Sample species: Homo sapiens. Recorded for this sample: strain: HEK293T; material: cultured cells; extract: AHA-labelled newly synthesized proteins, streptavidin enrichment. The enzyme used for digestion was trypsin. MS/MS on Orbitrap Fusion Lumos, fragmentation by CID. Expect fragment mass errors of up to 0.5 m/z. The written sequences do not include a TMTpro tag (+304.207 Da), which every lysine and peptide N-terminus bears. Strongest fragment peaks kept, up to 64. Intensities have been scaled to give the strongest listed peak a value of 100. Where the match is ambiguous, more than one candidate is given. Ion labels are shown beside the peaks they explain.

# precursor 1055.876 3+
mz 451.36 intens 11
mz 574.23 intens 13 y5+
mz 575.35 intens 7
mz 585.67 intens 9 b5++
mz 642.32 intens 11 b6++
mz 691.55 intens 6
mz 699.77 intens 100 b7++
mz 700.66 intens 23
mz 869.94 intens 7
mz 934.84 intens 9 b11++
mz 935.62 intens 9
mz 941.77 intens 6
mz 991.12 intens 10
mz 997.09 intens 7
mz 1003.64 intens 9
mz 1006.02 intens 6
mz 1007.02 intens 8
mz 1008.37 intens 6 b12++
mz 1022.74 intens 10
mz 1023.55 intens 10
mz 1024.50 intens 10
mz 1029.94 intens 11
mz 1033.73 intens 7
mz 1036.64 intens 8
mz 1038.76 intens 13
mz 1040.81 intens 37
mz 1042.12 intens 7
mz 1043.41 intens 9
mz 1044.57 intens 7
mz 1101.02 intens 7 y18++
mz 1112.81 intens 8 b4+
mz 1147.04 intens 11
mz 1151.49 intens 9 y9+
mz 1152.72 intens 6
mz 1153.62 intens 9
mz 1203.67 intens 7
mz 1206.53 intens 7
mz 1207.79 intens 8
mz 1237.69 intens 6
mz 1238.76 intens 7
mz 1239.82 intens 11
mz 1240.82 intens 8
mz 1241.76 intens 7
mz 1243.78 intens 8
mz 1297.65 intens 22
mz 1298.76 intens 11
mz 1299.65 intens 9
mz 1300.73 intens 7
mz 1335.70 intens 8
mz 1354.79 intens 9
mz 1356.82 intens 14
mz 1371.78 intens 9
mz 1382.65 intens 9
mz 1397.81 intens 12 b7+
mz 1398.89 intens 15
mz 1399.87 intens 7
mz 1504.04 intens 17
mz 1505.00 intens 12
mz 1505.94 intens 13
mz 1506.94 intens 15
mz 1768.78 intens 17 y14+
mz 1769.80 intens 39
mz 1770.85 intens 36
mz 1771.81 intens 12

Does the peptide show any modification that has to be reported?
The answer is no.

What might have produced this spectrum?
VKEFGIDPQNMFEFWDWVGGR
How sure: very strong
Also possible: nothing close

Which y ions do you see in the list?
y5, y9, y14 and y18.

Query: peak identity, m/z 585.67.
It is b5++ at m/z 585.67: the first 5 residues (VKEFG), charge 2+.

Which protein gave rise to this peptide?
Glucose-6-phosphate isomerase (GPI, P06744), residues 253 to 273.